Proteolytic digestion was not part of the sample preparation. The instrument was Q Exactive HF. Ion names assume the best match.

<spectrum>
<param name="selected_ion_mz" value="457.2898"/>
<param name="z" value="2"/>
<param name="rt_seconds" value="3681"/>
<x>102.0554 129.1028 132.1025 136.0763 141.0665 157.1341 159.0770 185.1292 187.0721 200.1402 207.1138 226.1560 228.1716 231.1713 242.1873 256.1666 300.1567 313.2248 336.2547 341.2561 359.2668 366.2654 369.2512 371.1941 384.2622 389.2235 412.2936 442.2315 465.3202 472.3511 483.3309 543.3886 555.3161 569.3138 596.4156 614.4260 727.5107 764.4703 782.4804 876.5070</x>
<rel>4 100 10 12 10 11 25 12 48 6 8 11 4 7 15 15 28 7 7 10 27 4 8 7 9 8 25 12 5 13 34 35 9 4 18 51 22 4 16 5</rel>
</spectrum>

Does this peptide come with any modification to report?
Nope.

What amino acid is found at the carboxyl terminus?
Residue: leucine or isoleucine (L/I).

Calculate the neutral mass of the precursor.
Taking the proton mass 1.00728 off the m/z and then multiplying by 2 gives 912.565 Da.

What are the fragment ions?
y1: 132.1025
y2: 231.1713
y3: 359.2668
y4: 472.3511
y5: 543.3886
y6: 614.4260
y7: 727.5107
b2: 187.0721
b3: 300.1567
b4: 371.1941
b5: 442.2315
b6: 555.3161
b8: 782.4804
y3-H2O: 341.2561
b8-H2O: 764.4703
a2: 159.0770
int(LA-CO): 157.1341
int(LA): 185.1292
int(KV): 228.1716
int(IK): 242.1873
int(LAA): 256.1666
int(AIK): 313.2248
int(LAAI): 369.2512
int(AAIK): 384.2622
int(AIKV): 412.2936
imm E: 102.0554

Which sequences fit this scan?
GELAAIKVI, 0.99